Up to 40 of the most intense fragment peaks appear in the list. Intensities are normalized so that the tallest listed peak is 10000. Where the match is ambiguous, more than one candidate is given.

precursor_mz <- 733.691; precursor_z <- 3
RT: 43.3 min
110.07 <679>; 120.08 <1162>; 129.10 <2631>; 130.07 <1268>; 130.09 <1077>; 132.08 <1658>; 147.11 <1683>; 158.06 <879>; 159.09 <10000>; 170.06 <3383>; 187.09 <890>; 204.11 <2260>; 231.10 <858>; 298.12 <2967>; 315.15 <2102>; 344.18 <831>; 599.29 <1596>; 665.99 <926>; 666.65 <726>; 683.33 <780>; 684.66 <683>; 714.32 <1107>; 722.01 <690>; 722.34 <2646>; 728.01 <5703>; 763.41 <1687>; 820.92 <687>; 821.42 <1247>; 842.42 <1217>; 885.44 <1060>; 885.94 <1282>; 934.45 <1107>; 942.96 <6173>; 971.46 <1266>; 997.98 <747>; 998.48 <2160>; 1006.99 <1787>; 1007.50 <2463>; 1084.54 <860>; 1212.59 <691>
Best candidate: WQDEDGKKQLEKDFSSMK, probability 99%
Elemental formula: C95H147N25O33S; Calculated monoisotopic mass: 2198.0314 Da; Matched intensity: 74%; Cleavages seen: 12 of 17; Protein: Large ribosomal subunit protein uL3 (RPL3, P39023); Position in protein: 137-154; Observed mass: 2198.051 Da; Order taken from the database: G6-K8, F14-M17
Fragment ions:
120.08 → imm F
129.10 → y1-H2O
130.09 → y1-NH3
147.11 → y1
159.09 → imm W
298.12 → b2-NH3
315.15 → b2
599.29 → y5
714.32 → y6
728.01 → prec-NH3^3+
763.41 → y13^2+
820.92 → y14^2+
821.42 → y14^2+ iso1
842.42 → y7
885.44 → y15^2+
885.94 → y15^2+ iso1
934.45 → y16-NH3^2+
942.96 → y16^2+
971.46 → y8
997.98 → y17-H2O^2+
998.48 → y17-NH3^2+
1006.99 → y17^2+
1007.50 → y17^2+ iso1
1084.54 → y9
1212.59 → y10

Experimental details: Sample source (organism): Homo sapiens. Sample details: extract: whole proteome; method: triplex SILAC (light/medium/heavy), basic reversed-phase fractionation, Q Exactive; silac mix: light DMSO, medium lenalidomide 1 uM, heavy lenalidomide 10 uM; fraction: 21. Enzyme: trypsin. Peptides were fragmented with HCD.